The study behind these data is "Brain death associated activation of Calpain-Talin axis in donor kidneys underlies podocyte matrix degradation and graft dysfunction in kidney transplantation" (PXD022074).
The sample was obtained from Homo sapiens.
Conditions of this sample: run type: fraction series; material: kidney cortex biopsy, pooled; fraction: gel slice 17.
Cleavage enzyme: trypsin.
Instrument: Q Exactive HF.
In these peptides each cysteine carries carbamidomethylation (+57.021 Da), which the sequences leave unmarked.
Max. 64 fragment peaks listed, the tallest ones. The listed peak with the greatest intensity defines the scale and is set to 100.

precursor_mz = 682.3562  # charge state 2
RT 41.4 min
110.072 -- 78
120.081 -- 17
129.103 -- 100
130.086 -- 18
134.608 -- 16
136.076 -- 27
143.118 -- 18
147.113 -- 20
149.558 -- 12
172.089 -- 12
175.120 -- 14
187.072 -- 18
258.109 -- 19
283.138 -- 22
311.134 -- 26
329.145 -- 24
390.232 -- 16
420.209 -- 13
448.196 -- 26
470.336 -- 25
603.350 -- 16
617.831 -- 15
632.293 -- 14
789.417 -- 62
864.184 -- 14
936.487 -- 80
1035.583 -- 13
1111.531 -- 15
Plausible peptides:
  EGAAVFWNVKDK	99%
PTMs: none
Chemical formula: C63H94N16O18
Theoretical neutral mass: 1362.6932 Da
Precursor error: +3.4 ppm
Protein: Required for meiotic nuclear division protein 1 homolog (RMND1, Q9NWS8)
Residues: 231-242
Neutral mass: 1362.698 Da
Stretches of unproven order: N8-V9, K10-D11
Assigned peaks:
147.11 → y1
390.23 → y3
603.35 → y5
789.42 → y6
936.49 → y7
1035.58 → y8
617.83 → y11^2+
187.07 → b2
258.11 → b3
329.15 → b4
129.10 → y1-18
130.09 → y1-17
311.13 → b4-18
448.20 → int(FWN)
120.08 → F immonium